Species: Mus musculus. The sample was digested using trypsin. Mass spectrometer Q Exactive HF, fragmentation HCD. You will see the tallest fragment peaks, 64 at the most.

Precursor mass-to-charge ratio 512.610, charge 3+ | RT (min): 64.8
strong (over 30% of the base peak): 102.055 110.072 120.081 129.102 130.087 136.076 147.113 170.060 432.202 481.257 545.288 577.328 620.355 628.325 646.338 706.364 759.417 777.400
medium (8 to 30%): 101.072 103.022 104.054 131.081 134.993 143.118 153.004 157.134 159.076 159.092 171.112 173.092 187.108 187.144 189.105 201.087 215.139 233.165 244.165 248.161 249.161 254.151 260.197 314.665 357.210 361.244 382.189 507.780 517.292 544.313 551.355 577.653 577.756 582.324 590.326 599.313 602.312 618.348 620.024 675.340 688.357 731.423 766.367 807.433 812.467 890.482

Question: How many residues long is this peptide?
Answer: The peptide has 14 residues.

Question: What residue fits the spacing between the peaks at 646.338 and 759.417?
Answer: The separation is 113.079, consistent with leucine or isoleucine (L/I) at residue mass 113.084.

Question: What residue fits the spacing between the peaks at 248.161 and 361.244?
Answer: Observed 113.083, residue mass 113.084, matched to leucine or isoleucine (L/I).

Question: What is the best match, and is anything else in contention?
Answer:
#1 RSMGLTLAESELTK (confidence 99%)

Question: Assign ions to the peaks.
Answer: y7 = 777.400; b6 = 646.338; y1 = 147.113; b6-H2O = 628.325; y1-H2O = 129.102; b5 = 545.288; y6 = 706.364; y5 = 577.328; y1-NH3 = 130.087; b4 = 432.202; b7 = 759.417; immonium E = 102.055; y2 = 248.161; a5 = 517.292; y8 = 890.482; a7 = 731.423; immonium M = 104.054; y6-H2O = 688.357; b6-H2O²⁺ = 314.665; y3 = 361.244

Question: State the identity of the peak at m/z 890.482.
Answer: m/z: 890.482 | Ion: y8 | Description: the last 8 residues (LAESELTK), charge 1+

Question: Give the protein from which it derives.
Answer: Rho guanine nucleotide exchange factor 12 (Arhgef12, Q8R4H2), residues 487 to 500.

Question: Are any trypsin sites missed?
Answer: 1 (after R1).